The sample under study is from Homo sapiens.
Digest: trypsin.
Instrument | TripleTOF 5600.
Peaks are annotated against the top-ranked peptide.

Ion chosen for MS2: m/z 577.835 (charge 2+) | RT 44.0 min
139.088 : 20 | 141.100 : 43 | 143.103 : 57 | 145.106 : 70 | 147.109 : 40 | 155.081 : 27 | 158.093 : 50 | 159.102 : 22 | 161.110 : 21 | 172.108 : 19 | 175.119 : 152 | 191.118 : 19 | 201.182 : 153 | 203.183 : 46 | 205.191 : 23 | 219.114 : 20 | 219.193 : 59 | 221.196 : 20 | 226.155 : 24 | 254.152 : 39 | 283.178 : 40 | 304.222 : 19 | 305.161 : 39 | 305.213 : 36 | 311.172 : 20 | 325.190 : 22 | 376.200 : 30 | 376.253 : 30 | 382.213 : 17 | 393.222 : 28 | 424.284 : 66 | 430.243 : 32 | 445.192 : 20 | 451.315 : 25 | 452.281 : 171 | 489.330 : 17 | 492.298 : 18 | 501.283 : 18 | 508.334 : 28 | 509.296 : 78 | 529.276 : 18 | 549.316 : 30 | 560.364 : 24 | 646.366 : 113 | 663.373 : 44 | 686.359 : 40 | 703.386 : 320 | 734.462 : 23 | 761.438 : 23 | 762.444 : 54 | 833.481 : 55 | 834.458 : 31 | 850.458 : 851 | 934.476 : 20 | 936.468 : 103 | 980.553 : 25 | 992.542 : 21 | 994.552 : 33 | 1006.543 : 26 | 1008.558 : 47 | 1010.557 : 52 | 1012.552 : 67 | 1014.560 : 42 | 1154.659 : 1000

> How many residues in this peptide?
The peptide has 8 residues.

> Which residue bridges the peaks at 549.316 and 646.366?
Taking the difference yields 97.050, in agreement with proline (P), residue mass 97.053.

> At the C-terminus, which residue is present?
That is arginine (R).

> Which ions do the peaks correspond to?
  175.12 y1
  393.22 y3
  492.30 y4
  549.32 y5
  646.37 y6
  703.39 y7
  452.28 b1
  509.30 b2
  663.37 b4
  762.44 b5
  833.48 b6
  980.55 b7
  158.09 y1-NH3
  305.16 y2-NH3
  376.20 y3-NH3
  686.36 y7-NH3
  424.28 a1
  1154.66 precursor
  254.15 internal PGV
  311.17 internal GPGV
  305.21 whole tag

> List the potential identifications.
  [iTRAQ8plex]-FGPGVAFR [99%]